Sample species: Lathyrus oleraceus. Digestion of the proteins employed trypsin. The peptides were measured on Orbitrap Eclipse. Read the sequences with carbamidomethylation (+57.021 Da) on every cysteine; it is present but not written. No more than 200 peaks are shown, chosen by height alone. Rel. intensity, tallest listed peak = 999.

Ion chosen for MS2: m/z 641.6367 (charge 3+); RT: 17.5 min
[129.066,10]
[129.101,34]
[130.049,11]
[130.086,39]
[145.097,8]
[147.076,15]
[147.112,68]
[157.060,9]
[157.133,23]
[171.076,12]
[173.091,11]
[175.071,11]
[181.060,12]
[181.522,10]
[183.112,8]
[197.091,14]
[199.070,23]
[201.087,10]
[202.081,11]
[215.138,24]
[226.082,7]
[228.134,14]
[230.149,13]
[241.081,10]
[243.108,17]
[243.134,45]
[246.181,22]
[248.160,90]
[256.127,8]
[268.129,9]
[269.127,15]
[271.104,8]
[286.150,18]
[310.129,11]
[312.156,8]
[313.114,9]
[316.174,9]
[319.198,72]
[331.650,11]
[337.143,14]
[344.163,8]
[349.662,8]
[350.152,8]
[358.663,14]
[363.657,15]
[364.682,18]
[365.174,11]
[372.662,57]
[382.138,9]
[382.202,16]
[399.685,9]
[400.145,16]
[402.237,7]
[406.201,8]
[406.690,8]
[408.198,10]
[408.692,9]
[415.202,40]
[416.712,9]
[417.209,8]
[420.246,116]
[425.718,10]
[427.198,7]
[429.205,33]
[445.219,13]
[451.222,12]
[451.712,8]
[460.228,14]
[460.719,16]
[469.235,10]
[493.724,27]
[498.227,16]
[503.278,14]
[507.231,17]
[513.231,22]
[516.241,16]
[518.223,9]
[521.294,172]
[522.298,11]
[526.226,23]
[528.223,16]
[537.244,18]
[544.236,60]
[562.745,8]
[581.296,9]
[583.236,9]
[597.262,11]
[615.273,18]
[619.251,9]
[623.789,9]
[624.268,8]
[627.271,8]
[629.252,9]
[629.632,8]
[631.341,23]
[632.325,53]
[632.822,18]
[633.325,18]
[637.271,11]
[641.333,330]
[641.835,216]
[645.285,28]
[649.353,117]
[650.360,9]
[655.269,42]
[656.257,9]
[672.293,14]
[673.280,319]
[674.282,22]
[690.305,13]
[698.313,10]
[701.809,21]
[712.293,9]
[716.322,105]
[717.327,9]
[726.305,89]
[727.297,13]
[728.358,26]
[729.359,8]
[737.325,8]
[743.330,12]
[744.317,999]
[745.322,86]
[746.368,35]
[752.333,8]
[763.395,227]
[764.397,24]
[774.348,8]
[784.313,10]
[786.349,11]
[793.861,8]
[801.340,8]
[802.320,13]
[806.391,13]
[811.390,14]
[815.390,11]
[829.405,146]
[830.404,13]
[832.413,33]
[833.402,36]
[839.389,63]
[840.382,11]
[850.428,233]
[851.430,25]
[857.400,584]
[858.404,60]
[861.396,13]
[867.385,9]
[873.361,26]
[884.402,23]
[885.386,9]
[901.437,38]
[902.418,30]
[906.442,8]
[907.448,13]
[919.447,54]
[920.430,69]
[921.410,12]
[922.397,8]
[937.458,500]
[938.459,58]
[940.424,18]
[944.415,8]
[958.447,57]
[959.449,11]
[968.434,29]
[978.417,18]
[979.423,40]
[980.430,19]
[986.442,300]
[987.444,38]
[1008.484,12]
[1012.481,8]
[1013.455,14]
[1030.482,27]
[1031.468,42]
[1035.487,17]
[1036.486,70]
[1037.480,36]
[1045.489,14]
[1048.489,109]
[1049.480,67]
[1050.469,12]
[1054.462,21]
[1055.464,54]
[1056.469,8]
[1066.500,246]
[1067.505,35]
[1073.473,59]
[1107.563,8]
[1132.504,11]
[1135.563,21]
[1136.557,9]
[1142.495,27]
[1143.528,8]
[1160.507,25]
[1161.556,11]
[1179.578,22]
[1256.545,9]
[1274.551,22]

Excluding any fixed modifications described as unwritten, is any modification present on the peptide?
No, none to report.

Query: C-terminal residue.
K, that is, lysine.

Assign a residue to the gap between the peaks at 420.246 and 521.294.
A difference of 101.048 is observed; it matches threonine (T), residue mass 101.048.

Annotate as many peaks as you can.
147.112 y1+ +K; 248.160 y2+ +T; 319.198 y3+ +A; 420.246 y4+ +T; 521.294 y5+ +T; 649.353 y6+ +Q; 763.395 y7+ +N; 382.202 y7++; 850.428 y8+ +S; 425.718 y8++; 937.458 y9+ +S; 469.235 y9++; 1066.500 y10+ +E; 1179.578 y11+ +L; 286.150 b2+ +ER; 544.236 b4+ +EE; 673.280 b5+ +E; 337.143 b5++; 744.317 b6+ +A; 372.662 b6++; 857.400 b7+ +L; 429.205 b7++; 986.442 b8+ +E; 493.724 b8++; 1073.473 b9+ +S; 537.244 b9++; 1160.507 b10+ +S; 1274.551 b11+ +N; 701.809 b12++ +Q; 752.333 b13++ +T; 129.101 y1-H2O+; 130.086 y1-NH3+; 230.149 y2-H2O+; 402.237 y4-H2O+; 503.278 y5-H2O+; 631.341 y6-H2O+; 632.325 y6-NH3+; 316.174 y6-H2O++; 746.368 y7-NH3+; 832.413 y8-H2O+; 833.402 y8-NH3+; 416.712 y8-H2O++; 919.447 y9-H2O+; 920.430 y9-NH3+; 460.228 y9-H2O++; 460.719 y9-NH3++; 1048.489 y10-H2O+; 581.296 y11-H2O++; 269.127 b2-NH3+; 526.226 b4-H2O+; 655.269 b5-H2O+; 656.257 b5-NH3+; 726.305 b6-H2O+; 727.297 b6-NH3+; 363.657 b6-H2O++; 839.389 b7-H2O+; 968.434 b8-H2O+; 1055.464 b9-H2O+; 1142.495 b10-H2O+; 1256.545 b11-H2O+; 743.330 b13-H2O++; 516.241 a4+; 645.285 a5+; 716.322 a6+; 829.405 a7+; 958.447 a8+; 1132.504 a10+; 145.097 int TA-CO; 147.076 int SS-CO; 157.060 int SS-H2O; 173.091 int TA; 175.071 int SS; 201.087 int EA; 202.081 int SN; 215.138 int LE-CO; 243.108 int NQ; 243.134 int LE; 522.298 y5+ isotope; 633.325 y6-NH3+ isotope; 650.360 y6+ isotope; 674.282 b5+ isotope; 717.327 a6+ isotope; 745.322 b6+ isotope; 764.397 y7+ isotope; 830.404 a7+ isotope; 851.430 y8+ isotope; 858.404 b7+ isotope; 938.459 y9+ isotope; 959.449 a8+ isotope; 987.444 b8+ isotope; 1056.469 b9-H2O+ isotope; 1067.505 y10+ isotope

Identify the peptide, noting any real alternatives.
EREEEALESSNQTTATK (confidence 0.99)

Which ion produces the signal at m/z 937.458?
m/z: 937.458 | Ion: y9+ | Description: the last 9 residues (SSNQTTATK), charge 1+

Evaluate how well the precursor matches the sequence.
Computed m/z 641.6361, giving +0.9 ppm error.

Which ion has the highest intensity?
mz=744.317; ion=b6+; description=the first 6 residues (EREEEA), charge 1+

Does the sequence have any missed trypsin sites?
Total missed: 1 (after R2).